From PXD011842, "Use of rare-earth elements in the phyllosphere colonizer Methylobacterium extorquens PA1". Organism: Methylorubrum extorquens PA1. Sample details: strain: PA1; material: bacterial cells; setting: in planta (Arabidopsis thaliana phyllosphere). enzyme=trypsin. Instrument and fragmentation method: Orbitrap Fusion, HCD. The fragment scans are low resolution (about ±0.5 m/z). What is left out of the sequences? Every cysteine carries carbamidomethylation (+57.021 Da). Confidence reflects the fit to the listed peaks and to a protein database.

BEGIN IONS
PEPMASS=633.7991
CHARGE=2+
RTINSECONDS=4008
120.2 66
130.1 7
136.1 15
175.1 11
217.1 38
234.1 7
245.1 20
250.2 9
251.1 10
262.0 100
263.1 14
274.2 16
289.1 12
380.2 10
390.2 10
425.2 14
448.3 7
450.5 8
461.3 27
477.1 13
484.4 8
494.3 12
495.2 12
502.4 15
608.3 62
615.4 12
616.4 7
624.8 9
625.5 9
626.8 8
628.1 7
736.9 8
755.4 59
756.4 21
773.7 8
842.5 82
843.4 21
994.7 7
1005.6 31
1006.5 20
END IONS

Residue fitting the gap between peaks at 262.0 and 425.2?
The step is 163.2; tyrosine (Y) has residue mass 163.1 and matches it.

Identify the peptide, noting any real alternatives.
1. FNYSFFATNR [0.99]

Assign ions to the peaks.
175.1  y(1)
289.1  y(2)
390.2  y(3)
461.3  y(4)
608.3  y(5)
755.4  y(6)
842.5  y(7)
1005.6  y(8)
262.0  b(2)
425.2  b(3)
245.1  b(2)-NH3
495.2  b(4)-NH3
234.1  a(2)
484.4  a(4)
494.3  b(4)-H2O or y(8)-H2O^2+
624.8  precursor-H2O^2+
136.1  immonium Y
756.4  y(6) isotope
843.4  y(7) isotope
1006.5  y(8) isotope

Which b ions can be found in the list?
b2 and b3.

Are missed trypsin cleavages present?
Count: 0.

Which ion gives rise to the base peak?
The peak at m/z 262.0 is b(2): the first 2 residues (FN), charge 1+.